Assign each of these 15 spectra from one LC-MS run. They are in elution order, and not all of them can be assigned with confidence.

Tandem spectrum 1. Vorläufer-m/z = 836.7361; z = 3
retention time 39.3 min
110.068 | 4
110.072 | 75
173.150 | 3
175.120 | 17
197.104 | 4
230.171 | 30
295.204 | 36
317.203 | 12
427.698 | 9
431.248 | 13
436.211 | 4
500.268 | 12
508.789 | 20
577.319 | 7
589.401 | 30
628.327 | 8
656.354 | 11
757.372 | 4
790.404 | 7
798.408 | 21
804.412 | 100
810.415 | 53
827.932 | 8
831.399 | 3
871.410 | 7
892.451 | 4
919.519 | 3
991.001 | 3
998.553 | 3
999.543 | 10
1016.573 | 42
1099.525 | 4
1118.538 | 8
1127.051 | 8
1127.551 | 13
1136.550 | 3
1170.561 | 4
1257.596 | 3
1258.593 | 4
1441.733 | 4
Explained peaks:
175.120,y1 +R
589.401,y3 +GK[TMT6plex]
295.204,y3^2+
919.519,y6 +SQD
1016.573,y7 +P
508.789,y7^2+
577.319,y8^2+ +H
656.354,y10^2+ +AS
317.203,b1 +[TMT6plex]-S
431.248,b2 +N
998.553,y7-H2O
999.543,y7-NH3
500.268,b3-H3PO4
628.327,b4-H3PO4
757.372,b5-H3PO4
871.410,b6-H3PO4
1099.525,b8-H3PO4
1170.561,b9-H3PO4
1257.596,b10-H3PO4
110.072,imm(H)
230.171,tag ion
1258.593,b10-H3PO4 M+1
Possible peptides:
  [TMT6plex]-SNS[Phospho]QENVEASHPSQDGK[TMT6plex]R | high
Modifications: a TMT 6/10/11-plex tag on the N-terminus, phosphorylation on S3 and a TMT 6/10/11-plex tag on K17
Intensity explained: 58%
Taxon: Mus musculus

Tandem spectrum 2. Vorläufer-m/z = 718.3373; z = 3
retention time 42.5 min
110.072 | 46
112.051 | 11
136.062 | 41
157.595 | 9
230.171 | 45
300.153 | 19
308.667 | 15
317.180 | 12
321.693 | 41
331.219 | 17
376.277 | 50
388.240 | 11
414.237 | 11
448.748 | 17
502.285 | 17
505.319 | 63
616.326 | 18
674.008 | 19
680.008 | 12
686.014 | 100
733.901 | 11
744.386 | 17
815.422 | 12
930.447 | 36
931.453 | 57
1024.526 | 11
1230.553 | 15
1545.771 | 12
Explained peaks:
376.277,y1 +K[TMT6plex]
505.319,y2 +E
321.693,y3^2+ +H
331.219,b1 +[TMT6plex]-T
388.240,b2 +G
502.285,b3 +N
616.326,b4 +N
744.386,b5 +Q
815.422,b6 +A
930.447,b7 +D
1024.526,y7-H3PO4
110.072,imm(H)
230.171,tag ion
Possible peptides:
  [TMT6plex]-TGNNQADTES[Phospho]PSHEK[TMT6plex] | low
  [TMT6plex]-TGNNQADTESPS[Phospho]HEK[TMT6plex] | very low
  [TMT6plex]-TGNNQADT[Phospho]ESPSHEK[TMT6plex] | very low
Too few site-determining ions to place the modification firmly.
Taxon: Mus musculus

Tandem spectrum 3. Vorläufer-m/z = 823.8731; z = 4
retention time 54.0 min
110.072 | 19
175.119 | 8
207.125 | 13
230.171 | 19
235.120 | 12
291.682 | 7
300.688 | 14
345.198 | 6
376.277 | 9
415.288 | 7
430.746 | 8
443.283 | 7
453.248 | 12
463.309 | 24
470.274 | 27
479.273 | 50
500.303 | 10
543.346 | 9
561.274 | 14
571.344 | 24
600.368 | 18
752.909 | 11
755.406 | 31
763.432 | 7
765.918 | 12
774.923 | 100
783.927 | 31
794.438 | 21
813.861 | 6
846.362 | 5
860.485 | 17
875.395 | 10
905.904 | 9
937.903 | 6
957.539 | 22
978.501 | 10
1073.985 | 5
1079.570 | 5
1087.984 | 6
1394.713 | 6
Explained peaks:
376.277,y1 +K[TMT6plex]
463.309,y2 +S
600.368,y3 +H
300.688,y3^2+
763.432,y4 +Y
860.485,y5 +P
430.746,y5^2+
957.539,y6 +P
479.273,y6^2+
345.198,b1 +[TMT6plex]-D
561.274,b3 +TD
291.682,y3-H2O^2+
875.395,b7-H3PO4
937.903,b16-H3PO4^2+
207.125,internal PH-CO
235.120,internal PH
110.072,imm(H)
230.171,tag ion
Possible peptides:
  [TMT6plex]-DTDSTGS[Phospho]PDRDGM[Oxidation]QPSPHEPPYHSK[TMT6plex] | low
  [TMT6plex]-DTDSTGSPDRDGM[Oxidation]QPS[Phospho]PHEPPYHSK[TMT6plex] | very low
  [TMT6plex]-DTDS[Phospho]TGSPDRDGM[Oxidation]QPSPHEPPYHSK[TMT6plex] | very low
  [TMT6plex]-DTDST[Phospho]GSPDRDGM[Oxidation]QPSPHEPPYHSK[TMT6plex] | very low
Too few site-determining ions to place the modification firmly.
Taxon: Mus musculus

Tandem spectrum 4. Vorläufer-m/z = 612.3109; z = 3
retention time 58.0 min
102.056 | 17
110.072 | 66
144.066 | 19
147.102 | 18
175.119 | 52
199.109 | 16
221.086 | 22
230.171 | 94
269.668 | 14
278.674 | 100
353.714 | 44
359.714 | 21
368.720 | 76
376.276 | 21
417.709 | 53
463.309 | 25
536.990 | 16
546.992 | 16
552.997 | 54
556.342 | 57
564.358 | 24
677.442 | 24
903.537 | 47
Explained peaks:
376.276,y1 +K[TMT6plex]
463.309,y2 +S
564.358,y3 +T
677.442,y4 +L
903.537,y6 +PE
556.342,b3-H3PO4
278.674,b3-H3PO4^2+
417.709,b5-H3PO4^2+
102.056,imm(E)
230.171,tag ion
Possible peptides:
  [TMT6plex]-RST[Phospho]PT[Phospho]PELTSK[TMT6plex] | medium
  [TMT6plex]-RS[Phospho]TPT[Phospho]PELTSK[TMT6plex] | very low
Too few site-determining ions to place the modification firmly.
Taxon: Mus musculus

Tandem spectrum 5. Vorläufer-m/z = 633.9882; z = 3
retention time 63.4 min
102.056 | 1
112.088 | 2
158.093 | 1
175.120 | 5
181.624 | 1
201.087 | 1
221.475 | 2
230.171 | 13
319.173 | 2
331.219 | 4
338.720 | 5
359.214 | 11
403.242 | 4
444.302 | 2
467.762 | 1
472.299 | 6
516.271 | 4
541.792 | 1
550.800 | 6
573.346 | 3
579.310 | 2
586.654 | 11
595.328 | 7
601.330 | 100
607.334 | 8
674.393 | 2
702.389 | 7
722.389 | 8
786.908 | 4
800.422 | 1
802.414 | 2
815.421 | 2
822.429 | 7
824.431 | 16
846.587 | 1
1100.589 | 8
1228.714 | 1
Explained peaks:
175.120,y1 +R
319.173,y3 +SG
338.720,y4^2+ +K[TMT6plex]
403.242,y5^2+ +E
467.762,y6^2+ +E
359.214,b1 +[TMT6plex]-E
472.299,b2 +L
702.389,b4 +ET
158.093,y1-NH3
1100.589,y8-H3PO4
550.800,y8-H3PO4^2+
722.389,y11-H3PO4^2+
331.219,a1
444.302,a2
573.346,a3
674.393,a4
102.056,imm(E)
112.088,imm(R-NH3)
230.171,tag ion
Possible peptides:
  [TMT6plex]-ELETPS[Phospho]EEK[TMT6plex]SGR | high
Modifications: a TMT 6/10/11-plex tag on the N-terminus, phosphorylation on S6 and a TMT 6/10/11-plex tag on K9
Intensity explained: 35%
Taxon: Mus musculus

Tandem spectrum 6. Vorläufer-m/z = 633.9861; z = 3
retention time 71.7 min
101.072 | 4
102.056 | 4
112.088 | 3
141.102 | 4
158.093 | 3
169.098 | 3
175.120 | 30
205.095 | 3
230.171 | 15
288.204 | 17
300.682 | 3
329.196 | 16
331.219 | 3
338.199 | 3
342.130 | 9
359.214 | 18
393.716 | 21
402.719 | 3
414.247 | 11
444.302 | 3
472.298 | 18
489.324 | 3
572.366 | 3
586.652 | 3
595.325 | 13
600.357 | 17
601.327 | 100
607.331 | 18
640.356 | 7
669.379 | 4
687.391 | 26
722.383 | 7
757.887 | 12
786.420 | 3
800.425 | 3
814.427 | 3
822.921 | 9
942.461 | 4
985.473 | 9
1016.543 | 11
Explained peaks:
175.120,y1 +R
288.204,y2 +I
359.214,b1 +[TMT6plex]-E
472.298,b2 +I
600.357,b3 +Q
687.391,b4 +S
1016.543,b7 +ITD
158.093,y1-NH3
414.247,y4-H3PO4
329.196,y6-H3PO4^2+
786.420,y7-H3PO4
393.716,y7-H3PO4^2+
722.383,y13-H3PO4^2+
669.379,b4-H2O
757.887,b12-H3PO4^2+
814.427,b13-H3PO4^2+
331.219,a1
444.302,a2
572.366,a3
601.327,precursor-H3PO4^3+
101.072,imm(Q)
102.056,imm(E)
112.088,imm(R-NH3)
230.171,tag ion
Possible peptides:
  [TMT6plex]-EIQSITDESRGS[Phospho]IR | fairly high
  [TMT6plex]-EIQSITDES[Phospho]RGSIR | very low
Too few site-determining ions to place the modification firmly.
Modifications: a TMT 6/10/11-plex tag on the N-terminus and phosphorylation on S12
Intensity explained: 78%
Taxon: Mus musculus

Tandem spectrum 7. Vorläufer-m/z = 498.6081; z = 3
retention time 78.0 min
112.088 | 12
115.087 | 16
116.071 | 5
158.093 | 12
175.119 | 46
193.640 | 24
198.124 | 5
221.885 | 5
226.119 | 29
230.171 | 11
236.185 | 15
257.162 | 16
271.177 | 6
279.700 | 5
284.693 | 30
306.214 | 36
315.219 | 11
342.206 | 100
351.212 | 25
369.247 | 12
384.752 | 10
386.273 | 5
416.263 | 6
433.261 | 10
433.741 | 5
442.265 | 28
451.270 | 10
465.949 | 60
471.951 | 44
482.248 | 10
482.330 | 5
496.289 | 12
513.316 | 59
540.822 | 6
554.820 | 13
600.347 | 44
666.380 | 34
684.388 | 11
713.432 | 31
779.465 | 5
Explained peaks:
175.119,y1 +R
416.263,y3 +QL
513.316,y4 +P
257.162,y4^2+
600.347,y5 +S
713.432,y6 +I
386.273,b1 +[TMT6plex]-R
193.640,b1^2+
158.093,y1-NH3
271.177,y2-NH3
496.289,y4-NH3
482.330,b2-NH3
284.693,b3-H3PO4^2+
342.206,b4-H3PO4^2+
442.265,b6-H3PO4^2+
482.248,b6-H2O^2+
554.820,b8-H3PO4^2+
465.949,precursor-H3PO4^3+
198.124,internal PQ-CO
226.119,internal PQ
112.088,imm(R-NH3)
230.171,tag ion
Possible peptides:
  [TMT6plex]-RLS[Phospho]DISPQLR | high
Modifications: a TMT 6/10/11-plex tag on the N-terminus and phosphorylation on S3
Intensity explained: 68%
Taxon: Mus musculus

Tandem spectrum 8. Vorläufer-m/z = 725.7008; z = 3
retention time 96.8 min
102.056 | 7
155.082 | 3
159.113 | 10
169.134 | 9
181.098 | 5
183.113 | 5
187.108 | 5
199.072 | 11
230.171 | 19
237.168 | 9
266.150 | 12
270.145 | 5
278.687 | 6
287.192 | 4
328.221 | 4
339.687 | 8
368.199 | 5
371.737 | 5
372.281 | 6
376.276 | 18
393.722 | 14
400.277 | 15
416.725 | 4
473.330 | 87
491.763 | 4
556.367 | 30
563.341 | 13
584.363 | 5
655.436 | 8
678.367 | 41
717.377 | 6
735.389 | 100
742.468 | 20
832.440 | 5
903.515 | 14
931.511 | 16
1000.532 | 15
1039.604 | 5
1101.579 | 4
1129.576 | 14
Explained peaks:
376.276,y1 +K[TMT6plex]
473.330,y2 +P
237.168,y2^2+
556.367,y3-H3PO4
278.687,y3-H3PO4^2+
102.056,imm(E)
230.171,tag ion
Possible peptides:
  [TMT6plex]-DSRTDVYTEQPT[Phospho]PK[TMT6plex] | low

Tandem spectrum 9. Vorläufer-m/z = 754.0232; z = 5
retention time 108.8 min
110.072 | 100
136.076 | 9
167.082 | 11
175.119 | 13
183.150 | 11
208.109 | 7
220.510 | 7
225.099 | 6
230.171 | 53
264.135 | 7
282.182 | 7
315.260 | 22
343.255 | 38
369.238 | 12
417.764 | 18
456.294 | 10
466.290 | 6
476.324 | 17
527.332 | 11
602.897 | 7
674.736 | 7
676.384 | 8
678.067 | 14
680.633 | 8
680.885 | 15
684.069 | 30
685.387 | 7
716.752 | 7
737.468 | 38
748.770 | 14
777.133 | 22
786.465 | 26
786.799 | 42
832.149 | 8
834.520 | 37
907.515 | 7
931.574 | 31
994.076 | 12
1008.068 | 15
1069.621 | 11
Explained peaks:
175.119,y1 +R
456.294,y4 +PLA
527.332,y5 +A
737.468,y7 +PI
369.238,y7^2+
834.520,y8 +P
417.764,y8^2+
931.574,y9 +P
466.290,y9^2+
343.255,b1 +[TMT6plex]-L
476.324,b5^2+
602.897,b8^2+ +PGV
684.069,b16^3+
748.770,b18^3+ +PP
786.465,b19^3+ +I
832.149,b20^3+ +H
315.260,a1
225.099,internal HS
282.182,internal PIA
110.072,imm(H)
230.171,tag ion
786.799,b19^3+ M+1
Possible peptides:
  [TMT6plex]-LPPGK[TMT6plex]PGVGDVSRPFSPPIHSSS[Phospho]PPPIAPLAR | low
  [TMT6plex]-LPPGK[TMT6plex]PGVGDVSRPFS[Phospho]PPIHSSSPPPIAPLAR | very low
  [TMT6plex]-LPPGK[TMT6plex]PGVGDVSRPFSPPIHS[Phospho]SSPPPIAPLAR | very low
  [TMT6plex]-LPPGK[TMT6plex]PGVGDVSRPFSPPIHSS[Phospho]SPPPIAPLAR | very low
Too few site-determining ions to place the modification firmly.
Taxon: Mus musculus

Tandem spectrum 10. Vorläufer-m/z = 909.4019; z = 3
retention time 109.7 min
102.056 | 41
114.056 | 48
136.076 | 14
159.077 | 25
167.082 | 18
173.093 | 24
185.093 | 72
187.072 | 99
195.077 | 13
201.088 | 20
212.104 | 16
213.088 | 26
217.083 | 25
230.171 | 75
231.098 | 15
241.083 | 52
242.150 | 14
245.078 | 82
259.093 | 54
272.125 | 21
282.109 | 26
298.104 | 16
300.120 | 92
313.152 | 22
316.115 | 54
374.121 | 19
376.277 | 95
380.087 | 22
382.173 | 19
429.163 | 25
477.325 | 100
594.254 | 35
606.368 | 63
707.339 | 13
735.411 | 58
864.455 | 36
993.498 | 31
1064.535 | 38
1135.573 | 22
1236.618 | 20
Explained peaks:
376.277,y1 +K[TMT6plex]
477.325,y2 +T
606.368,y3 +E
735.411,y4 +E
864.455,y5 +E
993.498,y6 +E
1064.535,y7 +A
1135.573,y8 +A
1236.618,y9 +T
114.056,b1 +[Acetyl]-A
185.093,b2 +A
300.120,b3 +D
429.163,b4 +E
167.082,b2-H2O
282.109,b3-H2O
272.125,a3
159.077,internal AD-CO
173.093,internal TA
187.072,internal AD
201.088,internal AE
213.088,internal PD
217.083,internal DE-CO
231.098,internal ET
241.083,internal EE-H2O
242.150,internal LQ
245.078,internal DE
259.093,internal EE
298.104,internal ADE-H2O
313.152,internal PSGA
316.115,internal ADE
374.121,internal DEE
380.087,internal PDS[Phospho]
102.056,imm(E)
230.171,tag ion
Possible peptides:
  [Acetyl]-AADEEPDS[Phospho]PSGALQTAAEEEETK[TMT6plex] | fairly high
  [Acetyl]-AADEEPDSPS[Phospho]GALQTAAEEEETK[TMT6plex] | very low
Too few site-determining ions to place the modification firmly.
Modifications: acetylation on the N-terminus, phosphorylation on S8 and a TMT 6/10/11-plex tag on K23
Intensity explained: 93%
Taxon: Mus musculus

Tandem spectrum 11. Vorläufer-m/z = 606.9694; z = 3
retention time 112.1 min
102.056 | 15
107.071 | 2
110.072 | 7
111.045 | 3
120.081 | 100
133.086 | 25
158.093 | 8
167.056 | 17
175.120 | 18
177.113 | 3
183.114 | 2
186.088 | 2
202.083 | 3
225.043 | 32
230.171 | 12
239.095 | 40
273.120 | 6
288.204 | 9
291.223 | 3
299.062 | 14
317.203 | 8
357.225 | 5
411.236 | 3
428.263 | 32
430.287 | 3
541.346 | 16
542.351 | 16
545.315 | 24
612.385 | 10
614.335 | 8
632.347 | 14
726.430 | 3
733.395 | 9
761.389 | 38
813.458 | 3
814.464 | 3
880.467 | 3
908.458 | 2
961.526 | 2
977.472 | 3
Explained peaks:
175.120,y1 +R
288.204,y2 +I
317.203,b1 +[TMT6plex]-S
430.287,b2 +I
545.315,b3 +D
632.347,b4 +S
761.389,b5 +E
908.458,b6 +F
158.093,y1-NH3
357.225,y3-H3PO4
428.263,y4-H3PO4
541.346,y5-H3PO4
612.385,y6-H3PO4
726.430,y7-H3PO4
813.458,y8-H3PO4
614.335,b4-H2O
977.472,b7-H2O
733.395,a5
880.467,a6
186.088,internal NA
202.083,internal SN
273.120,internal SNA
102.056,imm(E)
120.081,imm(F)
230.171,tag ion
Possible peptides:
  [TMT6plex]-SIDSEFSNAIAS[Phospho]IR | high
Modifications: a TMT 6/10/11-plex tag on the N-terminus and phosphorylation on S12
Intensity explained: 67%
Taxon: Mus musculus

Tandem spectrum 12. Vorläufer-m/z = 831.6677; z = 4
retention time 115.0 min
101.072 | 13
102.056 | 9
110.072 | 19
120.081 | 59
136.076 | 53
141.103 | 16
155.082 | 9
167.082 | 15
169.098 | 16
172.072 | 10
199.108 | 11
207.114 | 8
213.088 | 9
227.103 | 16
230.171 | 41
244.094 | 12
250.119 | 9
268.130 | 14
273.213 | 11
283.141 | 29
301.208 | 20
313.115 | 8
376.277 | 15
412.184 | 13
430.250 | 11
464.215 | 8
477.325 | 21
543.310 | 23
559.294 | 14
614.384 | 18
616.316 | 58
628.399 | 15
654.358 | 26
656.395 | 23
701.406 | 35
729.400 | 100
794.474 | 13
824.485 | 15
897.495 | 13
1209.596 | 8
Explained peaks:
376.277,y1 +K[TMT6plex]
477.325,y2 +T
614.384,y3 +H
301.208,b1 +[TMT6plex]-A
430.250,b2 +E
559.294,b3 +E
616.316,b4 +G
729.400,b5 +L
897.495,b7 +PA
794.474,y5-CH4SO
1209.596,b10-H3PO4
273.213,a1
701.406,a5
141.103,internal PA-CO
169.098,internal PA
172.072,internal NG
244.094,internal NE
283.141,internal PAN
412.184,internal PANE
102.056,imm(E)
110.072,imm(H)
120.081,imm(F)
230.171,tag ion
Possible peptides:
  [TMT6plex]-AEEGLPANES[Phospho]FLNGNLAGATLSPM[Oxidation]HTK[TMT6plex] | low
  [TMT6plex]-AEEGLPANESFLNGNLAGATLS[Phospho]PM[Oxidation]HTK[TMT6plex] | very low
  [TMT6plex]-AEEGLPANESFLNGNLAGAT[Phospho]LSPM[Oxidation]HTK[TMT6plex] | very low
Too few site-determining ions to place the modification firmly.
Taxon: Mus musculus

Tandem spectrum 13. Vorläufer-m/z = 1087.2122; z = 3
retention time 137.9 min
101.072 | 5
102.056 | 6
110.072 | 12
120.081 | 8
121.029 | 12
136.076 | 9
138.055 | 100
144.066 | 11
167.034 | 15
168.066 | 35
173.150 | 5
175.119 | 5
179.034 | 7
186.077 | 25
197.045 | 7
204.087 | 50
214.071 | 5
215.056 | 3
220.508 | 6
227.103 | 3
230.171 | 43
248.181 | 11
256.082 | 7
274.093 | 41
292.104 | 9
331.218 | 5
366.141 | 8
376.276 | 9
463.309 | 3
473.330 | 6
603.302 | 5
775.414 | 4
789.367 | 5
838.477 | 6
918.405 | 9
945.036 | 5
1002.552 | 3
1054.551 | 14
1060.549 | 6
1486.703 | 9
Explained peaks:
175.119,y1 +R
603.302,y5
789.367,y7 +GE
918.405,y8 +E
1486.703,y14
331.218,b1 +[TMT6plex]-T
775.414,b5-H3PO4
838.477,b11-H3PO4^2+
1054.551,precursor-H3PO4^3+
101.072,imm(Q)
102.056,imm(E)
110.072,imm(H)
120.081,imm(F)
230.171,tag ion
Possible peptides:
  [TMT6plex]-TLS[Phospho]FDTSK[TMT6plex]LNQPGSIVDEGEHSFGR | medium
  [TMT6plex]-TLSFDT[Phospho]SK[TMT6plex]LNQPGSIVDEGEHSFGR | very low
  [TMT6plex]-T[Phospho]LSFDTSK[TMT6plex]LNQPGSIVDEGEHSFGR | very low
  [TMT6plex]-TLSFDTS[Phospho]K[TMT6plex]LNQPGSIVDEGEHSFGR | very low
Too few site-determining ions to place the modification firmly.
Taxon: Mus musculus

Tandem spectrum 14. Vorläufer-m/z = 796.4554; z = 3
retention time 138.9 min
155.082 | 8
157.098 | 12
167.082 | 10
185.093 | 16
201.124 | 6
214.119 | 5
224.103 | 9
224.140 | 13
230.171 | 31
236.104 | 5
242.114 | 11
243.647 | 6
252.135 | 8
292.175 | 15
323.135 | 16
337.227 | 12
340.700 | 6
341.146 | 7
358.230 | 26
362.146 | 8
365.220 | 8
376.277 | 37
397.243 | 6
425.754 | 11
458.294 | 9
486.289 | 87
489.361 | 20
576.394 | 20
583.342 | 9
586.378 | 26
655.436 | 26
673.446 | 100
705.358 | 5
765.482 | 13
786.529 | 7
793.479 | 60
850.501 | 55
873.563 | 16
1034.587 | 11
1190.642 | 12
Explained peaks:
376.277,y1 +K[TMT6plex]
489.361,y2 +L
576.394,y3 +S
673.446,y4 +P
337.227,y4^2+
786.529,y5 +L
873.563,y6 +S
358.230,b1 +[TMT6plex]-Q
486.289,b2 +Q
583.342,b3 +P
793.479,b5 +PL
850.501,b6 +G
1034.587,b8 +PS
655.436,y4-H2O
1190.642,b10-H3PO4
458.294,a2
765.482,a5
155.082,internal GP
157.098,internal PS-CO
167.082,internal PS-H2O
185.093,internal PS
201.124,internal LS
224.103,internal GPS-H2O
242.114,internal GPS
365.220,internal PPLG
230.171,tag ion
Possible peptides:
  [TMT6plex]-QQPPLGPSSS[Phospho]LLSLPSLK[TMT6plex] | low
  [TMT6plex]-QQPPLGPSS[Phospho]SLLSLPSLK[TMT6plex] | low
Too few site-determining ions to place the modification firmly.
Taxon: Mus musculus

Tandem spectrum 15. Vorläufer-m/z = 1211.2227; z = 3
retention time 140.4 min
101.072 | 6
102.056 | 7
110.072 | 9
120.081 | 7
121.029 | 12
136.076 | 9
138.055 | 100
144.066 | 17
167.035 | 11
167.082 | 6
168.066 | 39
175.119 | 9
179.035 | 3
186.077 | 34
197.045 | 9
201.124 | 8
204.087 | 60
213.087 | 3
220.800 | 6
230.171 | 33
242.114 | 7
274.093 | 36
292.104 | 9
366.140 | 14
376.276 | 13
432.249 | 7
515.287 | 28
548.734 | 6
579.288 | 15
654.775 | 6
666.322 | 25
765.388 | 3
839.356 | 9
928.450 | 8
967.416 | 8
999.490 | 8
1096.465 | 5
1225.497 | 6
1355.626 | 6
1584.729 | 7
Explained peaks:
175.119,y1 +R
579.288,y5
666.322,y6 +S
765.388,y7 +V
928.450,y8 +Y
999.490,y9 +A
432.249,b2 +[TMT6plex]-AM
839.356,b5 +T[Phospho]PE
967.416,b6 +Q
1096.465,b7 +E
1225.497,b8 +E
1355.626,y13-CH4SO
1584.729,y15-CH4SO
515.287,b3-H3PO4
242.114,internal PSG
101.072,imm(Q)
102.056,imm(E)
136.076,imm(Y)
230.171,tag ion
Possible peptides:
  [TMT6plex]-AMT[Phospho]PEQEETASLLSSVTQGM[Oxidation]ESAYVSPSGYR | fairly high
Modifications: a TMT 6/10/11-plex tag on the N-terminus, phosphorylation on T3 and oxidation on M20
Intensity explained: 34%
Taxon: Mus musculus

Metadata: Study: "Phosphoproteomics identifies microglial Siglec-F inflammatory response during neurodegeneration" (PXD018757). Material from Mus musculus was analysed. Experimental condition: method: TMT labelled, phosphopeptide enrichment, LC-MS/MS. Digestion of the proteins employed trypsin. Fragmentation: HCD.